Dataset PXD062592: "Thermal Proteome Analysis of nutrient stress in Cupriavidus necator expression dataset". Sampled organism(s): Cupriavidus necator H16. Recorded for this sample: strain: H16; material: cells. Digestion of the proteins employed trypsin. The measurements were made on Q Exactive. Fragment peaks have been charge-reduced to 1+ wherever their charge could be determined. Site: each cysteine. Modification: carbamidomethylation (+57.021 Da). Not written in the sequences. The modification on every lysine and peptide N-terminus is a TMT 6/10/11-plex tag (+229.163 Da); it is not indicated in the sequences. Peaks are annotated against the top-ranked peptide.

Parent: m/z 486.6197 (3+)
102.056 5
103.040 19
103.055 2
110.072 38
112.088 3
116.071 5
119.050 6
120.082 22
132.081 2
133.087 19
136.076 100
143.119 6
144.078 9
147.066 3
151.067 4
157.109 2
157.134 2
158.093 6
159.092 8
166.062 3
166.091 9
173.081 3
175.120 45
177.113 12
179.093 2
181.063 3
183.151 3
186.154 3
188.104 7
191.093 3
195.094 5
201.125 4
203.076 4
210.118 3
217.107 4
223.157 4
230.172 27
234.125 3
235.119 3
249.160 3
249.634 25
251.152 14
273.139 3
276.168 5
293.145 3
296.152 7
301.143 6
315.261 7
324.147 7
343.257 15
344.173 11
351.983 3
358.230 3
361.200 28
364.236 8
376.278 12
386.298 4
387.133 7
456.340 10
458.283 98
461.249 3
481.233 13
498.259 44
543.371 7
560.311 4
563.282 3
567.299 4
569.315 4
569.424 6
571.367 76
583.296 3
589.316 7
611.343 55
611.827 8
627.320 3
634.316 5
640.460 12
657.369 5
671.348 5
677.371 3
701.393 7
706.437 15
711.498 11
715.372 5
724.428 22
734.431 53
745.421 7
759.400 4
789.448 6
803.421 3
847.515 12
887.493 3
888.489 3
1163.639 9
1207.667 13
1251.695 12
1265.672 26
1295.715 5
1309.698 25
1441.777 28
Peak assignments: y1 +R (175.120), y2 +W (361.200), y3 +H (498.259), y3++ (249.634), y4 +L (611.343), y5 +L (724.428), y6 +Y (887.493), b1 +I (343.257), b2 +D (458.283), b3 +L (571.367), b4 +Y (734.431), b5 +L (847.515), y1-H2O (157.109), y1-NH3 (158.093), y2-NH3 (344.173), y3-NH3 (481.233), a1 (315.261), a3 (543.371), a4 (706.437), internal-LH-CO (223.157), internal-LH (251.152), internal-HW-CO (296.152), internal-HW (324.147), internal-LLH (364.236), imm H (110.072), imm R-NH3 (112.088), imm Y (136.076), imm W (159.092), whole tag (230.172)
Ranking:
  IDLYLLHWR (prob. 99%)
Matched intensity: 61% | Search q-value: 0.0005 | Source protein: Aldehyde reductase, related to diketogulonate reductase (H16_A3186, Q0K6W0) | Protein's organism: Cupriavidus necator | Precursor neutral mass: 1456.837 Da